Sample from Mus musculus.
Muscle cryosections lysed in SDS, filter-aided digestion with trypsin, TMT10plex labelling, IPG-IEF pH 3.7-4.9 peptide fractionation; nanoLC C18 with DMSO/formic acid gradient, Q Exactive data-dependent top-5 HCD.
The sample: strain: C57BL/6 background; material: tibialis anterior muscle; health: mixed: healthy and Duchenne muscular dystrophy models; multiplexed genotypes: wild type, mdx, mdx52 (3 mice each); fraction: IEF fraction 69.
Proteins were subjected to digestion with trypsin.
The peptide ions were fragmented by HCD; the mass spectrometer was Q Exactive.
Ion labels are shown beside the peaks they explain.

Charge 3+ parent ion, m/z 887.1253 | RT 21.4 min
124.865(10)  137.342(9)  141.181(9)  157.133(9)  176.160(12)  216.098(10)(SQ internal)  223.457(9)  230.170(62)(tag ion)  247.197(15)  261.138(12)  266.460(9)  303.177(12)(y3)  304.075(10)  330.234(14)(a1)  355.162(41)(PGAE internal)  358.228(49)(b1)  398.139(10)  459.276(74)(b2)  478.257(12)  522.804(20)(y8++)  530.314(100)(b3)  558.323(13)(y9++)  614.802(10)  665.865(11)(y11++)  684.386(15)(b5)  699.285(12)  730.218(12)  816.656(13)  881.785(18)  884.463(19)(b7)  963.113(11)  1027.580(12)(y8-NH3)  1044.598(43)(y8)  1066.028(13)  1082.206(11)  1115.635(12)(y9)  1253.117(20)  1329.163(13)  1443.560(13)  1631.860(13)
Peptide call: [TMT6plex]-QTAPGAEAEGSTSQAPGK[TMT6plex]TEGAR, probable, 90%
PTMs: a TMT 6/10/11-plex tag on the N-terminus and a TMT 6/10/11-plex tag on K18 | Chemical formula: C104[13C]8H185N31[15N]2O41 | Mass error: -2.8 ppm | Explained intensity: 64% | Bonds covered: 9 of 22 | Observed mass: 2658.354 Da